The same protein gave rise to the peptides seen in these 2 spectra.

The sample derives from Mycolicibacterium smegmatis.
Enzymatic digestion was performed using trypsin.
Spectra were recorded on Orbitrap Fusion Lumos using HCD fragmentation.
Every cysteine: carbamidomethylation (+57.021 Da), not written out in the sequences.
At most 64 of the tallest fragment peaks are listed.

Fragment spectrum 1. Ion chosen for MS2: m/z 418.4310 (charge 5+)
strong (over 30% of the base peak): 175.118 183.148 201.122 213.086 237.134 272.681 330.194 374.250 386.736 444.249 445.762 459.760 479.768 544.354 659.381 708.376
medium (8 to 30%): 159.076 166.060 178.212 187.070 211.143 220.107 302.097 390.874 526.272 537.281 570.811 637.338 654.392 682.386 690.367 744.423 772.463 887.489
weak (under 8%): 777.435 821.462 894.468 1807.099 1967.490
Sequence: VHSQGKPIAPDADLDGLAKR (0.99)
Interpreted peaks:
159.076: int. DA-CO
175.118: y1
183.148: int. PI-CO
187.070: int. DA
211.143: int. PI
213.086: int. PD
237.134: b2
272.681: y5++
302.097: int. DAD
330.194: y6++
374.250: y3
386.736: y7++
390.874: y11+++
444.249: y8++
459.760: b9++
479.768: y9++
537.281: y10++
544.354: y5
637.338: b6
659.381: y6
772.463: y7
887.489: y8

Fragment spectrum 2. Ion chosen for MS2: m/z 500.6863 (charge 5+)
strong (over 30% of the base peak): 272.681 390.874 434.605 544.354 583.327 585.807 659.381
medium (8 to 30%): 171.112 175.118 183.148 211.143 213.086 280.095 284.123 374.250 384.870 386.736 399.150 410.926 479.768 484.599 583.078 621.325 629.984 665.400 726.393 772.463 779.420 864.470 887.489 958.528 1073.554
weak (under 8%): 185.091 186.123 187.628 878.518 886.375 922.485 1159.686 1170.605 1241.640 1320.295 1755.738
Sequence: AVLKVHSQGKPIAPDADLDGLAKR (0.99)
Interpreted peaks:
171.112: b2
175.118: y1
183.148: int. PI-CO
185.091: int. PD-CO
186.123: int. GK
187.628: y3++
211.143: int. PI
213.086: int. PD
272.681: y5++
284.123: int. APD
374.250: y3
386.736: y7++
390.874: y11+++
399.150: int. PDAD
479.768: y9++
484.599: y14+++
544.354: y5
585.807: y11++
621.325: y12++
659.381: y6
665.400: b13++
726.393: y14++
772.463: y7
864.470: b17++
887.489: y8
958.528: y9
1073.554: y10
1170.605: y11
1241.640: y12

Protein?
ATP-dependent zinc metalloprotease FtsH (ftsH, I7GG40).

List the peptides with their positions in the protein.
AVLKVHSQGKPIAPDADLDGLAKR (340-363), VHSQGKPIAPDADLDGLAKR (344-363).

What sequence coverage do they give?
Residues covered: 24; residues in the protein: 770; coverage: 3%.